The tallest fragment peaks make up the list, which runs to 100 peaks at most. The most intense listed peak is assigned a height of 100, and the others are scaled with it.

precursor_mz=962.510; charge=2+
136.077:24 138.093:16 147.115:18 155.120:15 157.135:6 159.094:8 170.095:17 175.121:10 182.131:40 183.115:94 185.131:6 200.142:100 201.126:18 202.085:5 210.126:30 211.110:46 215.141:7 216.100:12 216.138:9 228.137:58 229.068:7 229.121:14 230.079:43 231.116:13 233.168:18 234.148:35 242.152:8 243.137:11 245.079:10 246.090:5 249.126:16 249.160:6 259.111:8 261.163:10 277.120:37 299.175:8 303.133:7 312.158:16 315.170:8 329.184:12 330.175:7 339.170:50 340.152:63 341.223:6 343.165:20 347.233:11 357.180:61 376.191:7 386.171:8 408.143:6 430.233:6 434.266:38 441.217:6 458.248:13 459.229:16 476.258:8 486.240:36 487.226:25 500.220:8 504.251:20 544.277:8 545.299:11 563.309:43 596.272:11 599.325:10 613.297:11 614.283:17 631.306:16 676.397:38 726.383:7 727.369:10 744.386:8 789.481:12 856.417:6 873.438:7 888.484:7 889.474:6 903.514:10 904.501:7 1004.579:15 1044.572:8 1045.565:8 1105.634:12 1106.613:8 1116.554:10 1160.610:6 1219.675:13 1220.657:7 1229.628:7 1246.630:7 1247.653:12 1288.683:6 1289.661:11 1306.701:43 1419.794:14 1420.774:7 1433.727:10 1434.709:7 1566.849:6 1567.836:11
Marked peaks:
147.115	y1
234.148	y2
347.233	y3
434.266	y4
563.309	y5
676.397	y6
789.481	y7
1004.579	y9
1105.634	y10
1219.675	y11
1306.701	y12
1419.794	y13
1566.849	y14
228.137	b2
357.180	b3
504.251	b4
1247.653	b11
216.138	y2-H2O
545.299	y5-H2O
1288.683	y12-H2O
1289.661	y12-NH3
889.474	y16-NH3 2+
210.126	b2-H2O
211.110	b2-NH3
339.170	b3-H2O
340.152	b3-NH3
486.240	b4-H2O
487.226	b4-NH3
599.325	b5-H2O
1116.554	b10-H2O
1229.628	b11-H2O
200.142	a2
329.184	a3
476.258	a4
183.115	int. IS-H2O
201.126	int. IS
202.085	int. SN
215.141	int. IE-CO
216.100	int. NT
229.121	int. VE
233.168	int. FI-CO
243.137	int. IE
249.126	int. EF-CO
259.111	int. EF-H2O
261.163	int. FI
277.120	int. EF
303.133	int. SNT
312.158	int. IES-H2O
315.170	int. ISN
330.175	int. IES
341.223	int. NII
376.191	int. VEF
430.233	int. TTNI
1420.774	y13 13C
1567.836	y14 13C
Rank 1: QVEFISNTTNIIESLSK at M+1 (90%)
PTMs: none; Chemical formula: C84H139N21O30; Calculated mass: 1921.9997 Da; Explained intensity: 71%; Precursor neutral mass: 1923.005 Da (M+1 peak)

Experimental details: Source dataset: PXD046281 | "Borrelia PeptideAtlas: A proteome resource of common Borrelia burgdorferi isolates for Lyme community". The sample was obtained from Borreliella burgdorferi.